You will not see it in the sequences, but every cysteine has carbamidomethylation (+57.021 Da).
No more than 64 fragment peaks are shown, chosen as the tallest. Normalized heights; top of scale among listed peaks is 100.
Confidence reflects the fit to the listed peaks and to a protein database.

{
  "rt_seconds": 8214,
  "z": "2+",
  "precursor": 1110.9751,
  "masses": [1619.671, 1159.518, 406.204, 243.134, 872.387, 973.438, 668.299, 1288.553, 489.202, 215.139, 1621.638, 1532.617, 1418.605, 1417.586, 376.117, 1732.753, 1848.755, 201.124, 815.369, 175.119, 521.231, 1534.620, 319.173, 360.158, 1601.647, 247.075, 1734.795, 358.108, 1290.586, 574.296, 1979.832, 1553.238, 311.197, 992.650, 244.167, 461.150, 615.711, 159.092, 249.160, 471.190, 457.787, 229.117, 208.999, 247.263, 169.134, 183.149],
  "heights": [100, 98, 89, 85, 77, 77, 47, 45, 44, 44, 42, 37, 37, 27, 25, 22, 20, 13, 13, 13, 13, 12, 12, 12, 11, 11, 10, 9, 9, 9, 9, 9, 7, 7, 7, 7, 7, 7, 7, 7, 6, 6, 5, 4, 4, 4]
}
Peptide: LEMDLSDEEWTGFFDSGSR (99%)
Chemical formula: C96H137N23O36S; Bond coverage: 15 of 18; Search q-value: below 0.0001; Protein: Uncharacterized protein (Bd0718, Q6MPX1); Location: 474-492; Precursor neutral mass: 2219.936 Da
Fragment ions:
1619.671,y14
1159.518,y10
406.204,y4
243.134,b2
872.387,y8
973.438,y9
668.299,y6
1288.553,y11
489.202,b4
215.139,a2
1532.617,y13
1417.586,y12
376.117,EMD internal
1732.753,y15
201.124,LS internal
815.369,y7
175.119,y1
521.231,y5
319.173,y3
360.158,MDL internal
1601.647,y14-H2O
247.075,MD internal
358.108,EMD-H2O internal
461.150,SDEE internal
159.092,immonium W
471.190,b4-H2O
229.117,DL internal

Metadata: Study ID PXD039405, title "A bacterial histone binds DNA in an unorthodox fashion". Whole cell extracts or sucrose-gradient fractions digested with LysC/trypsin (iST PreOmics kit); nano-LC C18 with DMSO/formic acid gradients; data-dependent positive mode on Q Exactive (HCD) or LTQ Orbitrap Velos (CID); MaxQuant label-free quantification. Recorded for this sample: organism: Bdellovibrio bacteriovorus; material: cells; extract: whole cell extract; method: Q Exactive, HCD, 120 min gradient. The digesting enzyme was trypsin. Fragmentation type: HCD.